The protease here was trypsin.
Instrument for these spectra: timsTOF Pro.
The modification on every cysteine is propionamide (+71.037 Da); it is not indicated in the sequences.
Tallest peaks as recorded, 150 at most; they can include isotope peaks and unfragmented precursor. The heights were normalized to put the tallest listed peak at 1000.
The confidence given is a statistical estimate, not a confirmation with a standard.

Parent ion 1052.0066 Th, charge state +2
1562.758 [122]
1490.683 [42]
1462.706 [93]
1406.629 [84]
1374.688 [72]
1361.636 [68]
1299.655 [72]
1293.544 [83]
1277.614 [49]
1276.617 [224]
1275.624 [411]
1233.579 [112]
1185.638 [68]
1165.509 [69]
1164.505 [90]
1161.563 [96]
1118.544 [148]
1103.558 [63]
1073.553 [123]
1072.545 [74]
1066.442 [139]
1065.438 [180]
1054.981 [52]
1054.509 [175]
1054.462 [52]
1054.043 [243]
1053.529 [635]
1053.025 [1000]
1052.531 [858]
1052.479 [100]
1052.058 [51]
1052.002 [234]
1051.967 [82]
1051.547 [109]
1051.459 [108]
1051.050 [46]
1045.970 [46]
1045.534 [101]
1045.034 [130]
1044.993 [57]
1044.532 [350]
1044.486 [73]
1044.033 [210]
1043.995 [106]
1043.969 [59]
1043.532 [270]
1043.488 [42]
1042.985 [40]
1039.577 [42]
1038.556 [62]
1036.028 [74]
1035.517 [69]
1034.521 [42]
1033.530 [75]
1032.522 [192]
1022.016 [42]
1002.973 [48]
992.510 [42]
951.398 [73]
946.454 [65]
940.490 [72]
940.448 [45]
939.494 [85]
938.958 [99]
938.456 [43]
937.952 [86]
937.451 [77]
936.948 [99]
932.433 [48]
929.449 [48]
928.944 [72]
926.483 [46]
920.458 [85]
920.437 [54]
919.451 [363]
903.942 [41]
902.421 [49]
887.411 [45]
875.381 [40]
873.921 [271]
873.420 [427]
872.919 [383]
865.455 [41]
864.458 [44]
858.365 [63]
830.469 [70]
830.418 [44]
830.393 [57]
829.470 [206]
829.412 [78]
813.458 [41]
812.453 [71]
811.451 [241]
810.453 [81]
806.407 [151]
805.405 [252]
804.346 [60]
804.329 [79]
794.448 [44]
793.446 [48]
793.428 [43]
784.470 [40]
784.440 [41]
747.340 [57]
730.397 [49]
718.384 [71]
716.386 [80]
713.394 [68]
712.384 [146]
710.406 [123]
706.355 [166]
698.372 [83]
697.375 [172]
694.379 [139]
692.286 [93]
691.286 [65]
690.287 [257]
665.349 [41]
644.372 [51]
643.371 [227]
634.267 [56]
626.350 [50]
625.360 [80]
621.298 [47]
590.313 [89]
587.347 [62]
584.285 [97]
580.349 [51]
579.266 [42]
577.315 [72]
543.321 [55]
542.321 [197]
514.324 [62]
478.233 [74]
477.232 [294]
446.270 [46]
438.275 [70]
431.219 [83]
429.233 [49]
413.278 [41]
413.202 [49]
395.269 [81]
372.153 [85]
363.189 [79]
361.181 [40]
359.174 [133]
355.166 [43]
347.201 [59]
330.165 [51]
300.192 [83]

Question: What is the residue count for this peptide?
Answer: It contains 17 residues.

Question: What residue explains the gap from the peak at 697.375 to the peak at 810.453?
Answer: The spacing of 113.078 matches leucine or isoleucine (L/I), whose residue mass is 113.084.

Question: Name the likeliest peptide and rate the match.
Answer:
  VMQPQILEVNFNPDCER: firm

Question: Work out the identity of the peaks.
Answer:
b3 359.17
b5 584.29
y5 690.29
y5+i 691.29
b6 697.38
b7-NH3 793.43
y6 804.33
b7 810.45
y14^2 872.92
y14^2+i 873.42
y14^2+2i 873.92
y15^2 936.95
y15^2+i 937.45
y15^2+2i 937.95
y15^2+3i 938.46
b8 939.49
b8+i 940.49
y7 951.40
b9 1038.56
precursor^2 1052.00
y8 1065.44
y8+i 1066.44
y9 1164.51
y9+i 1165.51
y10 1293.54
y11 1406.63
Apparently also in the isolation window: VLSLETSVNELNSQLNESK (2+), giving b3 300.19, y3 363.19, b4 413.28, y4 477.23, b5 542.32, y5 590.31, b7 730.40, y7 805.41, b8 829.47, y8 919.45, b10 1072.55, b11 1185.64, y11 1275.62, y12 1374.69, y14 1562.76